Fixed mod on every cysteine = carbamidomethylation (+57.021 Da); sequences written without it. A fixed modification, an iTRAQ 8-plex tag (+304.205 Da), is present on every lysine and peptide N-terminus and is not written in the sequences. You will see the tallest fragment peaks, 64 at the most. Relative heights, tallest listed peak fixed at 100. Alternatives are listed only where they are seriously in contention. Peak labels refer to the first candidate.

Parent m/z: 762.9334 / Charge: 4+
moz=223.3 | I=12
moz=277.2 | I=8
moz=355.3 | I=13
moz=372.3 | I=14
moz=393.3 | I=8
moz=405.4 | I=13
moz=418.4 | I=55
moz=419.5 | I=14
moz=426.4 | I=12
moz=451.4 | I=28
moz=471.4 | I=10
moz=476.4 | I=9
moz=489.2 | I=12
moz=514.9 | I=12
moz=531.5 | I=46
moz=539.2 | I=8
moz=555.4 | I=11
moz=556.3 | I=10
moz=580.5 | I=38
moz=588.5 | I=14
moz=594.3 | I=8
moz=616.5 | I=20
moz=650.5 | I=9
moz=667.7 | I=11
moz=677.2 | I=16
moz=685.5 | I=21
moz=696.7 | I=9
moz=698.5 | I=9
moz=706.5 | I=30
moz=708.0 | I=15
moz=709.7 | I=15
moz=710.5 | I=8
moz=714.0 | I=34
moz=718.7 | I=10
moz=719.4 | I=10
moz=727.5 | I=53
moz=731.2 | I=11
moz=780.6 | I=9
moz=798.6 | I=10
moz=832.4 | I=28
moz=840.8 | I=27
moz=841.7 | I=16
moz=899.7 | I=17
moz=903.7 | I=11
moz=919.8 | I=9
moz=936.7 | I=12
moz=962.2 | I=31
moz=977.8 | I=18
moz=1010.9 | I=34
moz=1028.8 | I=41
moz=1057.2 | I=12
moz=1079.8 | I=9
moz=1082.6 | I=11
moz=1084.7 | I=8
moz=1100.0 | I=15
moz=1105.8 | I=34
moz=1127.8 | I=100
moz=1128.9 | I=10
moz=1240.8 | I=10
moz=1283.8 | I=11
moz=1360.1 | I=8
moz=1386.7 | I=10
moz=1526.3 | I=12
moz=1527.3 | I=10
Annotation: 451.4: y1, 580.5: y2, 727.5: y3, 840.8: y12(2+), 1010.9: y15(2+), 418.4: b1, 531.5: b2, 588.5: b3, 685.5: b4, 798.6: b5, 899.7: b6, 1028.8: b7, 1127.8: b8, 1240.8: b9, 714.0: b11(2+), 919.8: b15(2+), 780.6: b5-H2O, 419.5: b1 M+1, 1128.9: b8 M+1
Potential peptides:
#1 ILGPLTEVLEGVLQADQQLM[+15.9949]EK (prob. 0.99)
Mods: oxidation on M20 | Molecular formula: C121[13C]14H230N32[15N]2O42S | Calculated monoisotopic mass: 3047.7038 Da | Mass error: +0.2 ppm | Intensity explained: 49% | Backbone bonds with an ion: 15 of 21 | Protein: Nucleoporin NUP188 (Nup188, F1LRC6) | Location: 1180-1201 | Measured neutral mass: 3047.704 Da | Stretches of unproven order: V12-A15, D16-L19

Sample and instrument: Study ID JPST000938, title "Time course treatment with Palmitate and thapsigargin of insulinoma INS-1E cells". Organism of origin: Rattus rattus. Cleavage enzyme: trypsin. Mass spectrometer LTQ Orbitrap Velos, fragmentation CID. Fragments were measured at unit resolution, so match them within 0.5 m/z.